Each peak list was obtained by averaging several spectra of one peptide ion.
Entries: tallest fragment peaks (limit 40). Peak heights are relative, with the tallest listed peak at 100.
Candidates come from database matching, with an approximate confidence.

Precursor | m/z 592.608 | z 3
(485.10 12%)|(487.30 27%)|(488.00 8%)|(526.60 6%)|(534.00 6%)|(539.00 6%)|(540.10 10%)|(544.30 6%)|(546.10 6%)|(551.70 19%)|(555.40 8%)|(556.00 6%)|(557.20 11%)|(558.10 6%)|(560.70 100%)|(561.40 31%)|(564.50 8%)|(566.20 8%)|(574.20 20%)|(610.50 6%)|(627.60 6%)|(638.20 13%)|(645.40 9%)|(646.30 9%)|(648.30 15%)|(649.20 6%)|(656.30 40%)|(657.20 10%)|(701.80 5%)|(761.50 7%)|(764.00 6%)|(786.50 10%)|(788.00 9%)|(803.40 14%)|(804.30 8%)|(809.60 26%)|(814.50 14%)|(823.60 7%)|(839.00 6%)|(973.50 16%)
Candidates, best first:
1) SAPWDVM[Oxidation]PDLYFYR (prob. 0.99)
PTMs: oxidation on M7 | Chemical formula: C84H114N18O23S | Matched intensity: 59% | Bond coverage: 6 of 13 | Protein match: Small ribosomal subunit protein uS2A (rps001, Q9Y7L8) | Location: 194-207 | Protein's organism: Schizosaccharomyces pombe | Residues the ladder does not order: S1-A2, P3-D5, P8-L10, F12-R14
Peak assignments:
(485.10 12%) [y3]|(487.30 27%) [y7^2]|(488.00 8%) [none]|(526.60 6%) [none]|(534.00 6%) [none]|(539.00 6%) [none]|(540.10 10%) [none]|(544.30 6%) [none]|(546.10 6%) [none]|(551.70 19%) [y8-H2O^2]|(555.40 8%) [none]|(556.00 6%) [none]|(557.20 11%) [b5]|(558.10 6%) [none]|(560.70 100%) [y8^2]|(561.40 31%) [none]|(564.50 8%) [none]|(566.20 8%) [none]|(574.20 20%) [none]|(610.50 6%) [y9^2]|(627.60 6%) [none]|(638.20 13%) [b6-H2O]|(645.40 9%) [none]|(646.30 9%) [none]|(648.30 15%) [y4]|(649.20 6%) [y4 isotope]|(656.30 40%) [b6]|(657.20 10%) [b6 isotope]|(701.80 5%) [none]|(761.50 7%) [none]|(764.00 6%) [none]|(786.50 10%) [none]|(788.00 9%) [none]|(803.40 14%) [b7]|(804.30 8%) [b7 isotope]|(809.60 26%) [y12^2]|(814.50 14%) [none]|(823.60 7%) [none]|(839.00 6%) [none]|(973.50 16%) [y7]

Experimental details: Organism(s): Schizosaccharomyces pombe. Fragment ions were generated by CID. Expect fragment mass errors of up to 0.5 m/z.